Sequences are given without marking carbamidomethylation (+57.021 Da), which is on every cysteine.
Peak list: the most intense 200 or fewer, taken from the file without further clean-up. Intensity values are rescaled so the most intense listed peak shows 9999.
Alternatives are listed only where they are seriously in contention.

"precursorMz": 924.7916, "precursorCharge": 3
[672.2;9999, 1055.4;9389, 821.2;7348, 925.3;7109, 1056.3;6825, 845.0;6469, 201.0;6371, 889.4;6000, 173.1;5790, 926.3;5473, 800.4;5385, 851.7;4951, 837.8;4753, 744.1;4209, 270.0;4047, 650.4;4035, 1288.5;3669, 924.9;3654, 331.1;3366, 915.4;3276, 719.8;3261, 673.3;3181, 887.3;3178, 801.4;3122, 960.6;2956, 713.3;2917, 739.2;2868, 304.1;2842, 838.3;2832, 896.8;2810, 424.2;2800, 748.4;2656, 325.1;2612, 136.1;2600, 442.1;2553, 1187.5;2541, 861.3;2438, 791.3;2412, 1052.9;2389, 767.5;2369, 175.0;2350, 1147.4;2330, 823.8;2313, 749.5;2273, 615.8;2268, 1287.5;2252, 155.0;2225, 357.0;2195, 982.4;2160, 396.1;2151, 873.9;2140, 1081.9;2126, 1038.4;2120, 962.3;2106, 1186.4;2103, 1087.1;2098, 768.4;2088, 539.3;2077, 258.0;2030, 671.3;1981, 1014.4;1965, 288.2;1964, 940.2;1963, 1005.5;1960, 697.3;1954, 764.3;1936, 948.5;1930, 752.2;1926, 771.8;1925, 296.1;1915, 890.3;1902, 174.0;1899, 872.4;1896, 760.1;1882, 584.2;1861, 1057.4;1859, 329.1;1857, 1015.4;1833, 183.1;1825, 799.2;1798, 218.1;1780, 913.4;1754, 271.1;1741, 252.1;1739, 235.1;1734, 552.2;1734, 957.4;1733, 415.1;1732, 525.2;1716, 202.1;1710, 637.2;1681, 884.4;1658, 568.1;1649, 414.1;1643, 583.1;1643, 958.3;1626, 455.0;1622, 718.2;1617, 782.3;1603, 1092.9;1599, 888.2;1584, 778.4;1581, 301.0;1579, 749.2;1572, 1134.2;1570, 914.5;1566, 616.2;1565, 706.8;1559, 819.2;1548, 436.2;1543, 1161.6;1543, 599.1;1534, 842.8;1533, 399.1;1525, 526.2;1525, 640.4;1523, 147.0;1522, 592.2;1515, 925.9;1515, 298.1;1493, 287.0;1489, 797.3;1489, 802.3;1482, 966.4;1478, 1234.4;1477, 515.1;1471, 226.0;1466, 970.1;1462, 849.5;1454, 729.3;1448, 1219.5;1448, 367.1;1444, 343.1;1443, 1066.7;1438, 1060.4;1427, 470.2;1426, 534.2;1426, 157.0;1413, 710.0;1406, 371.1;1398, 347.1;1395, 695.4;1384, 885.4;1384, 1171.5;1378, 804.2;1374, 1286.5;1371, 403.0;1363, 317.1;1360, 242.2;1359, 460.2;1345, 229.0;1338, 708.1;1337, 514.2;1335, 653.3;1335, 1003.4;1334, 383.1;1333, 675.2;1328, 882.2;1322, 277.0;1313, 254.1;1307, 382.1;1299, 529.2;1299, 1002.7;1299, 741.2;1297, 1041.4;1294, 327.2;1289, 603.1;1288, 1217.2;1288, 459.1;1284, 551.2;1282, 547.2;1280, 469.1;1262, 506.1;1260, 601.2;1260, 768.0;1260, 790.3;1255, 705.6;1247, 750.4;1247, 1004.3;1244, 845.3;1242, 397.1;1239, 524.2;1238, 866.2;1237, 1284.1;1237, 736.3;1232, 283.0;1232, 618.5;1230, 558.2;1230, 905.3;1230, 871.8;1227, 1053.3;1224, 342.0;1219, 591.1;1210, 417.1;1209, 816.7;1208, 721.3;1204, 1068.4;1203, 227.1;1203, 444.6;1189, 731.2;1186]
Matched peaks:
y6 672.2
b2 201.0
a2 173.1
y7 800.4
b3-18 270.0
y3 331.1
y6 M+1 673.3
y7 M+1 801.4
y9 1014.4
y2 218.1
y8 or y16^2+ 913.4
y10 1161.6
y1 147.0
b6 603.1
Best candidate: VTSISDGSLSDFSNSNFTIKPEDLAK
Est. probability: 0.99
Mods: none
Calculated monoisotopic mass: 2771.3501 Da
Intensity explained: 12%
Bonds covered: 9 of 25
Species: Trichodesmium erythraeum
Precursor neutral mass: 2771.353 Da
Order not fixed by the main ion series: V1-T2, S3-D6, G7-N16, T18-I19, P21-D23

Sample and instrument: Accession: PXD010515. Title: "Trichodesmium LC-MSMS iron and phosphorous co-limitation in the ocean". The sample derives from Trichodesmium erythraeum IMS101. The proteins underwent trypsin digestion. The spectra were recorded on Orbitrap Fusion. MS2 resolution: low (0.5 m/z tolerance).